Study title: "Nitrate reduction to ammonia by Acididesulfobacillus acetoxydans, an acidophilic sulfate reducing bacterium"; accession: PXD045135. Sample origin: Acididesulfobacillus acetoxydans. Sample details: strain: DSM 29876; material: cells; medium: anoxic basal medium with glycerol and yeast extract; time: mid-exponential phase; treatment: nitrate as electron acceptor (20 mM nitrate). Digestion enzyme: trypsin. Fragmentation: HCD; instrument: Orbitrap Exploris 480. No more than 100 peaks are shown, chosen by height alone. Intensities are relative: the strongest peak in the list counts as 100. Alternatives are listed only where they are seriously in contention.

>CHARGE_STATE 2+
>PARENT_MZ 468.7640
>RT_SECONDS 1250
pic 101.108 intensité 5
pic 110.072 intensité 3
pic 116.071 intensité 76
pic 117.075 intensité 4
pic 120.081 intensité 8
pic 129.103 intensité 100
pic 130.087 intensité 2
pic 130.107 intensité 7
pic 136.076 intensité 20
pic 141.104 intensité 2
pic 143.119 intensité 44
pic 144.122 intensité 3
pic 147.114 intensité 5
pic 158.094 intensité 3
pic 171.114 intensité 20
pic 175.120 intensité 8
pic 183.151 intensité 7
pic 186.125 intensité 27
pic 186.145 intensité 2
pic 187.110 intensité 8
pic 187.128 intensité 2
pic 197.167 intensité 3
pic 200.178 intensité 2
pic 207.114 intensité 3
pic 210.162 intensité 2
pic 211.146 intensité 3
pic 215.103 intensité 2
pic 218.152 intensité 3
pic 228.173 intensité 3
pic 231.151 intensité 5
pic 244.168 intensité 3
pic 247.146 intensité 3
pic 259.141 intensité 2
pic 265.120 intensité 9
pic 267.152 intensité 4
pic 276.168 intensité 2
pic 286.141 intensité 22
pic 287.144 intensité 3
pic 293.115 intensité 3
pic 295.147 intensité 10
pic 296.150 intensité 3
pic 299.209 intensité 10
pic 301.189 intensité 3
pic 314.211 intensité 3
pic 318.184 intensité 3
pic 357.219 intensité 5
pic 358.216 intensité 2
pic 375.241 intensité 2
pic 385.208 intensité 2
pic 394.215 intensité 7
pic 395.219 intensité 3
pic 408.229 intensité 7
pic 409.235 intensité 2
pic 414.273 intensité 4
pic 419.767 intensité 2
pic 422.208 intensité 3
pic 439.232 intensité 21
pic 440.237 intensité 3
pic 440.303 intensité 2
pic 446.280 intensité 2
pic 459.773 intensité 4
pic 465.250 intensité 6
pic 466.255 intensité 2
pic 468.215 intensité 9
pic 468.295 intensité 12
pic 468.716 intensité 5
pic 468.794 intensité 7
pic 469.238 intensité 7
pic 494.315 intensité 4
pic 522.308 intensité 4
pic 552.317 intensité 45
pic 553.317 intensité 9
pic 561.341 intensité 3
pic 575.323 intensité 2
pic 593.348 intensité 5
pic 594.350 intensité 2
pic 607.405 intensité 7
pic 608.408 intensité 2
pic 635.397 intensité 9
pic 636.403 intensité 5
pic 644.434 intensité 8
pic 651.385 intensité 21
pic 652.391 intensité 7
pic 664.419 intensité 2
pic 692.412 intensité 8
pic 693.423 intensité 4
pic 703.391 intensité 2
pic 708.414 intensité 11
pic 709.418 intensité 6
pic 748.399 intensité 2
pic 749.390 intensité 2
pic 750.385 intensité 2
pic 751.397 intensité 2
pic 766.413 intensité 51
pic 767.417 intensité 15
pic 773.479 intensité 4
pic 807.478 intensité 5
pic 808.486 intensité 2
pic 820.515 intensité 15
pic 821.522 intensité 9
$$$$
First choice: GLDVIYTR 99%
Modifications: none | Molecular formula: C42H69N11O13 | Share of listed intensity explained: 36% | Cleavages seen: 6 of 7 | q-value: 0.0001 | Protein match: Chaperone protein HtpG (htpG, A0A8S0XBU3) | Residues: 440-447 | Residues the ladder does not order: G1-L2
Fragment assignments: [(766.413, "y6"), (552.317, "y4"), (143.119, "a2"), (286.141, "b3"), (439.232, "y3"), (651.385, "y5"), (171.114, "b2"), (136.076, "imm Y"), (767.417, "y6 isotope"), (553.317, "y4 isotope"), (175.120, "y1"), (652.391, "y5 isotope"), (440.237, "y3 isotope"), (422.208, "y3-NH3"), (158.094, "y1-NH3"), (144.122, "a2 isotope"), (287.144, "b3 isotope"), (748.399, "y6-H2O"), (385.208, "b4"), (749.390, "y6-NH3"), (259.141, "y2-NH3"), (276.168, "y2")]
Likely co-fragmented peptide: KVFFLGKP (2+, m/z 468.29): y1 116.071, b2 228.173, y2 244.168, y3 301.189, b3 375.241, y4 414.273, b4 522.308, y5 561.341, b5 635.397, b6 692.412, y6 708.414, y7 807.478, b7 820.515